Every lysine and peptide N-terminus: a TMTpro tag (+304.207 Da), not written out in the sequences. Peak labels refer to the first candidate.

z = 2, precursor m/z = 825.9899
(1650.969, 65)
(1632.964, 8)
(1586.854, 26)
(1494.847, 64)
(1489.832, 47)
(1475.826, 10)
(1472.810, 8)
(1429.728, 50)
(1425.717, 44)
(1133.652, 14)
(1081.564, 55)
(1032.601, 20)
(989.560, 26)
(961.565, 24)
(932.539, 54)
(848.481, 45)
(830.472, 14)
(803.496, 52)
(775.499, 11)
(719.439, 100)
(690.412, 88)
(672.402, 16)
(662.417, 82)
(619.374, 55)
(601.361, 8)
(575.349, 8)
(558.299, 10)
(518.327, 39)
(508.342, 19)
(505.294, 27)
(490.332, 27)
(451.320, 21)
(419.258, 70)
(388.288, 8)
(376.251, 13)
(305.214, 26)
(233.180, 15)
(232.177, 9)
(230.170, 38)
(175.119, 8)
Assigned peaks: [(451.32, "y1 +K"), (508.34, "y2 +G"), (662.42, "y4 +PG"), (719.44, "y5 +G"), (848.48, "y6 +Q[Deamidated]"), (961.57, "y7 +I"), (1032.60, "y8 +A"), (1133.65, "y9 +T"), (419.26, "b1 +N"), (518.33, "b2 +V"), (619.37, "b3 +T"), (690.41, "b4 +A"), (803.50, "b5 +I"), (932.54, "b6 +Q[Deamidated]"), (989.56, "b7 +G"), (601.36, "b3-H2O"), (672.40, "b4-H2O"), (490.33, "a2"), (775.50, "a5"), (1650.97, "prec"), (305.21, "cleaved tag")]
Candidates, best first:
  NVTAIQ[Deamidated]GPGGK (0.99)
Calculated mass: 1649.9598 Da
Bonds covered: 9 of 10
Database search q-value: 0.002
Source protein: Isocitrate dehydrogenase [NAD] subunit alpha, mitochondrial (IDH3A, P50213)
Position in protein: 67-77
Observed mass: 1649.965 Da
Residues whose order the peaks leave open: P8-G9

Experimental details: The sample analysed here came from Homo sapiens. The protein sample was treated with trypsin for digestion. The instrument in this experiment was Q Exactive HF-X. Multiply charged fragments may be listed at their singly charged m/z, since the data were charge-deconvoluted.